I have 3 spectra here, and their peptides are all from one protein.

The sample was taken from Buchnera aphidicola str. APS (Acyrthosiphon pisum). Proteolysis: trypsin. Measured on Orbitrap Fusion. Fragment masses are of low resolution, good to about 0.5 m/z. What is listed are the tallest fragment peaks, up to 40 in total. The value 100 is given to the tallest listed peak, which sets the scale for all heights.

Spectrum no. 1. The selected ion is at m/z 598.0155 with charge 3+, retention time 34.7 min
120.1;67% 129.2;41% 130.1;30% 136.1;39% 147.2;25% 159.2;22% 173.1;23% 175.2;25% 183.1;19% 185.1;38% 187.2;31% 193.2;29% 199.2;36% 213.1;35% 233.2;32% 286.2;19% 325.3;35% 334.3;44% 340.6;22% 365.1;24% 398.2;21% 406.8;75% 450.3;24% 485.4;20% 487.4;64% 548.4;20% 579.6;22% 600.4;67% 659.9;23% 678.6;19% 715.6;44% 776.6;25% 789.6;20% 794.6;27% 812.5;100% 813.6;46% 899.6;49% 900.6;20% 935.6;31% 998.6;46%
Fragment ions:
m/z 812.5: y8
m/z 406.8: y8²⁺
m/z 600.4: y6
m/z 487.4: y5
m/z 899.6: y9
m/z 998.6: y10
m/z 813.6: y8+i
m/z 715.6: y7
m/z 187.2: y3²⁺
m/z 794.6: b7
m/z 175.2: y1
m/z 776.6: b7-H2O
m/z 450.3: y9²⁺
m/z 900.6: y9+i
m/z 485.4: b4
Proposed peptide: ELKNPIVVSPDIGGVVR, 99%

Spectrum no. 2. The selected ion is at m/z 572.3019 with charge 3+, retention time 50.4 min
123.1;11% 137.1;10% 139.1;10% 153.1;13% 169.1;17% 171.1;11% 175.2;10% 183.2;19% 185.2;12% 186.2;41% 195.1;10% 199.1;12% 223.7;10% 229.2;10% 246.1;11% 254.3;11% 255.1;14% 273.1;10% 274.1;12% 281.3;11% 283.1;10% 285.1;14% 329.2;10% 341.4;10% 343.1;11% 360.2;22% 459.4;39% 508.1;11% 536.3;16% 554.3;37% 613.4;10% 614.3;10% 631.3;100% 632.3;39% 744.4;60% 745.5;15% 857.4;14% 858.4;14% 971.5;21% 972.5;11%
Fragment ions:
m/z 631.3: y6
m/z 744.4: y7
m/z 186.2: b2
m/z 632.3: y6+i
m/z 459.4: y4
m/z 360.2: y3
m/z 971.5: y9 or b9
m/z 169.1: b2-NH3
m/z 745.5: y7+i
m/z 285.1: b3
m/z 857.4: y8
m/z 175.2: y1
m/z 613.4: b6
Proposed peptide: ANVSQIMNIIGDVANR, 99%

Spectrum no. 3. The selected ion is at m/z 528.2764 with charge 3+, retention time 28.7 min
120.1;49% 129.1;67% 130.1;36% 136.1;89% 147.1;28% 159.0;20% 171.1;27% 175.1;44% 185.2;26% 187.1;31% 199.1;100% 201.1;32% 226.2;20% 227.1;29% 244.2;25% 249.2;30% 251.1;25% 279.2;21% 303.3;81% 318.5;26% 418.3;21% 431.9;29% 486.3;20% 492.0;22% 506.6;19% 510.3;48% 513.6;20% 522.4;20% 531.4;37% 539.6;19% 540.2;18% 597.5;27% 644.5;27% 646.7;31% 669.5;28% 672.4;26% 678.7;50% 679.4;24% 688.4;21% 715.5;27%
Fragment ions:
m/z 199.1: a2
m/z 136.1: imm(Y)
m/z 303.3: y2
m/z 678.7: y11²⁺
m/z 175.1: y1
m/z 531.4: y4
m/z 431.9: y7²⁺
m/z 227.1: b2
m/z 644.5: y5
m/z 715.5: y6
m/z 597.5: y10²⁺
m/z 418.3: y3
m/z 522.4: precursor-H2O³⁺
m/z 540.2: y9²⁺
Proposed peptide: LLYDTDM(ox)AIIDKR, 99%

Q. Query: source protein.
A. Ribose-phosphate pyrophosphokinase (prs, P57266).

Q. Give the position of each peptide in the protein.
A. ELKNPIVVSPDIGGVVR (160-176), LLYDTDMAIIDKR (183-195), ANVSQIMNIIGDVANR (199-214).

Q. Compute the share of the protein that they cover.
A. Of the 315 residues in the protein, the peptides cover 46, or 15%.